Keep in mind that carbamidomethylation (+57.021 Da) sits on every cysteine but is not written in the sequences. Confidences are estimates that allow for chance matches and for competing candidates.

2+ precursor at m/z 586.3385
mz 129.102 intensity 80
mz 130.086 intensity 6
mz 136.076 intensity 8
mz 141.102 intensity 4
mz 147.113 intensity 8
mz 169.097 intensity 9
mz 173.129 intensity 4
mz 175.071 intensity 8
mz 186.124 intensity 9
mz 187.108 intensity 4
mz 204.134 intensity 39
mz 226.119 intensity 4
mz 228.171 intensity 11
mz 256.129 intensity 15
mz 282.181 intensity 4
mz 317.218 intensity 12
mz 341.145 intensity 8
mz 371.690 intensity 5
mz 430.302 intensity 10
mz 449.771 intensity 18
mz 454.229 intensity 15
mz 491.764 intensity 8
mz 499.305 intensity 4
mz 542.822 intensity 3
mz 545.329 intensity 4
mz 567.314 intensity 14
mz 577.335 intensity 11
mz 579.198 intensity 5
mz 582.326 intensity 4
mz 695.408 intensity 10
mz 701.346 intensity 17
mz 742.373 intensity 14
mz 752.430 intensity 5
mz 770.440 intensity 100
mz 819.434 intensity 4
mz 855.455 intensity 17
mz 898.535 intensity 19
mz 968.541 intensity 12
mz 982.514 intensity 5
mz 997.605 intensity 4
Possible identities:
1. SSVKPQDLIGK, probability 99%
Formula: C51H90N14O17
Calculated mass: 1170.6608 Da
Precursor error: +1.4 ppm
Bond coverage: 9 of 10
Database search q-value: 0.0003
Residues whose order the peaks leave open: P5-Q6
Peak assignments:
mz 129.102 intensity 80 (y1-H2O+)
mz 130.086 intensity 6 (y1-NH3+)
mz 136.076 intensity 8 (unknown)
mz 141.102 intensity 4 (unknown)
mz 147.113 intensity 8 (y1+)
mz 169.097 intensity 9 (unknown)
mz 173.129 intensity 4 (unknown)
mz 175.071 intensity 8 (b2+)
mz 186.124 intensity 9 (y2-H2O+)
mz 187.108 intensity 4 (y2-NH3+)
mz 204.134 intensity 39 (y2+)
mz 226.119 intensity 4 (PQ internal)
mz 228.171 intensity 11 (VK internal)
mz 256.129 intensity 15 (b3-H2O+)
mz 282.181 intensity 4 (unknown)
mz 317.218 intensity 12 (y3+)
mz 341.145 intensity 8 (PQD internal)
mz 371.690 intensity 5 (b7++)
mz 430.302 intensity 10 (y4+)
mz 449.771 intensity 18 (y8++)
mz 454.229 intensity 15 (PQDL internal)
mz 491.764 intensity 8 (unknown)
mz 499.305 intensity 4 (y9++)
mz 542.822 intensity 3 (y10++)
mz 545.329 intensity 4 (y5+)
mz 567.314 intensity 14 (PQDLI internal)
mz 577.335 intensity 11 (p-H2O++)
mz 579.198 intensity 5 (unknown)
mz 582.326 intensity 4 (unknown)
mz 695.408 intensity 10 (unknown)
mz 701.346 intensity 17 (unknown)
mz 742.373 intensity 14 (b7+)
mz 752.430 intensity 5 (y7-H2O+)
mz 770.440 intensity 100 (y7+)
mz 819.434 intensity 4 (unknown)
mz 855.455 intensity 17 (b8+)
mz 898.535 intensity 19 (y8+)
mz 968.541 intensity 12 (b9+)
mz 982.514 intensity 5 (unknown)
mz 997.605 intensity 4 (y9+)

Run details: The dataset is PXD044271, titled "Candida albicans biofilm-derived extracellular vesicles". The sample comes from Candida albicans. Biofilm EVs (20 µg protein) lysed in SDS with sonication, TCA precipitated, SP3 bead cleanup, DTT/IAA, Trypsin/Lys-C digestion; nanoLC (PepMap C18) coupled to Q Exactive, data-dependent MS/MS, Mascot search against Swiss-Prot Fungi. Proteolytic enzyme: trypsin. Note that the instrument was Q Exactive HF.